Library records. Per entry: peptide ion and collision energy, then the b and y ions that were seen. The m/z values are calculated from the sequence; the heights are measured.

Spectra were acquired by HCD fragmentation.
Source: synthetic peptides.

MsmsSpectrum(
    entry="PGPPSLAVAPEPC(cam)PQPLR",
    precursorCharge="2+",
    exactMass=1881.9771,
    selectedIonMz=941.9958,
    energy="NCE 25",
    peak_list=[(155.081, 9, "b2"), (175.119, 13, "y1"), (549.303, 23, "b6"), (620.340, 23, "b7"), (632.329, 18, "y11²⁺"), (719.409, 26, "b8"), (790.446, 46, "b9"), (864.959, 100, "y16²⁺"), (867.451, 35, "y7"), (893.469, 12, "y17²⁺"), (1016.541, 14, "b11"), (1093.546, 77, "y9"), (1164.583, 47, "y10"), (1263.651, 34, "y11"), (1334.688, 16, "y12")]
)

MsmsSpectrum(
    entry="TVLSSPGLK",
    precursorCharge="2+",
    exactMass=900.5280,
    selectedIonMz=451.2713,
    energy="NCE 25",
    peak_list=[(147.113, 5, "y1"), (201.123, 46, "b2"), (251.155, 2, "y5²⁺"), (314.207, 4, "b3"), (351.213, 7, "y7²⁺"), (414.271, 6, "y4"), (488.271, 1, "b5"), (501.303, 5, "y5"), (588.335, 26, "y6"), (701.419, 100, "y7")]
)

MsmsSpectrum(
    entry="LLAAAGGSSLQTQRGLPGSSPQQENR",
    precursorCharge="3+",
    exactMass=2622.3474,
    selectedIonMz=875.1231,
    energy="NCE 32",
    peak_list=[(175.119, 16, "y1"), (227.175, 50, "b2"), (289.162, 6, "y2"), (298.213, 38, "b3"), (369.250, 15, "b4"), (550.260, 16, "y10²⁺"), (771.374, 9, "y6"), (827.916, 11, "y15²⁺"), (891.946, 11, "y16²⁺"), (948.488, 13, "y17²⁺"), (992.004, 25, "y18²⁺"), (1035.520, 19, "y19²⁺"), (1064.031, 30, "y20²⁺"), (1092.541, 100, "y21²⁺"), (1099.513, 32, "y10"), (1128.060, 62, "y22²⁺"), (1163.578, 41, "y23²⁺"), (1199.097, 65, "y24²⁺"), (1255.639, 11, "y25²⁺")]
)

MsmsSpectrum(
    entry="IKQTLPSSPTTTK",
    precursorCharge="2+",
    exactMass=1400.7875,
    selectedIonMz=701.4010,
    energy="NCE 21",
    peak_list=[(147.113, 2, "y1"), (242.186, 21, "b2"), (248.160, 1, "y2"), (370.245, 11, "b3"), (409.716, 2, "y8²⁺"), (471.293, 7, "b4"), (547.309, 2, "y5"), (580.812, 9, "y11²⁺"), (584.377, 64, "b5"), (634.341, 2, "y6"), (644.859, 10, "y12²⁺"), (721.373, 2, "y7"), (818.425, 100, "y8"), (855.493, 2, "b8"), (931.509, 8, "y9"), (1032.557, 17, "y10"), (1160.616, 25, "y11")]
)

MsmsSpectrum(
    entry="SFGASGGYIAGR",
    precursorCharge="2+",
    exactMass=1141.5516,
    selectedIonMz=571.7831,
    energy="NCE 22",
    peak_list=[(175.119, 2, "y1"), (232.140, 16, "y2"), (235.108, 85, "b2"), (292.129, 69, "b3"), (303.178, 24, "y3"), (318.677, 1, "y6²⁺"), (347.188, 1, "y7²⁺"), (363.166, 56, "b4"), (390.704, 9, "y8²⁺"), (416.262, 20, "y4"), (426.222, 3, "y9²⁺"), (450.198, 21, "b5"), (454.733, 32, "y10²⁺"), (507.220, 5, "b6"), (528.267, 16, "y11²⁺"), (564.241, 3, "b7"), (579.325, 11, "y5"), (636.346, 21, "y6"), (693.368, 59, "y7"), (727.305, 4, "b8"), (780.400, 91, "y8"), (840.389, 4, "b9"), (851.437, 15, "y9"), (908.458, 100, "y10"), (911.426, 3, "b10"), (968.447, 1, "b11"), (1055.527, 1, "y11")]
)